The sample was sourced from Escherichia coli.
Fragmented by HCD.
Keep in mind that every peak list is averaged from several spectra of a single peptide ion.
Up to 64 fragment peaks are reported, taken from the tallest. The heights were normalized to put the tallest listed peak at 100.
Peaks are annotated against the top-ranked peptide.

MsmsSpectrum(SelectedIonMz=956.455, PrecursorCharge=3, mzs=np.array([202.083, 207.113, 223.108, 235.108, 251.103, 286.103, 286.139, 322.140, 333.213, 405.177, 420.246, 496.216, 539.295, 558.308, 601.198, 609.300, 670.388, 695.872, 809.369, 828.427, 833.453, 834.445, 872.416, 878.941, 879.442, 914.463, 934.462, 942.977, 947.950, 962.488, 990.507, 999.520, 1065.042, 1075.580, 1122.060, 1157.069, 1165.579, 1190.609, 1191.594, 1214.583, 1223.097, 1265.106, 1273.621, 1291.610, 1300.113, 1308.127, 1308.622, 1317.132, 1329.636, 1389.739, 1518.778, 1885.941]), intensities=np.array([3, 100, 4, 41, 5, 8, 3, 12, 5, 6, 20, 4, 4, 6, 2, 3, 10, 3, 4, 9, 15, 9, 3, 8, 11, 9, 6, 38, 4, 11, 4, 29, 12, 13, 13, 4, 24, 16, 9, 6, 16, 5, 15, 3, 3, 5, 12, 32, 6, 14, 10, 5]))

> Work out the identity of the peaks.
[(202.08, "int SN"), (207.11, "a2"), (223.11, "int YS-CO"), (235.11, "b2"), (251.10, "int YS"), (322.14, "b3"), (333.21, "y3"), (405.18, "b4-H2O"), (420.25, "y4"), (539.30, "y5-H2O"), (670.39, "y6"), (828.43, "y14++"), (833.45, "y7"), (834.45, "y7 isotope"), (878.94, "y15++"), (879.44, "y15++ isotope"), (914.46, "y16++"), (934.46, "y17-NH3++"), (942.98, "y17++"), (962.49, "y8"), (990.51, "y18-H2O++"), (999.52, "y18++"), (1065.04, "y19++"), (1075.58, "y9"), (1122.06, "y20++"), (1157.07, "y21-NH3++"), (1165.58, "y21++"), (1190.61, "y10"), (1191.59, "y10 isotope"), (1214.58, "y22-NH3++"), (1223.10, "y22++"), (1265.11, "y23-NH3++"), (1273.62, "y23++"), (1308.13, "y24-H2O++"), (1308.62, "y24-NH3++"), (1317.13, "y24++"), (1389.74, "y12"), (1518.78, "y13")]

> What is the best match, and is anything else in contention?
AYSTDSNMLGATHEAKDLEYLHSSVK
Certainty: firm
Other candidates: none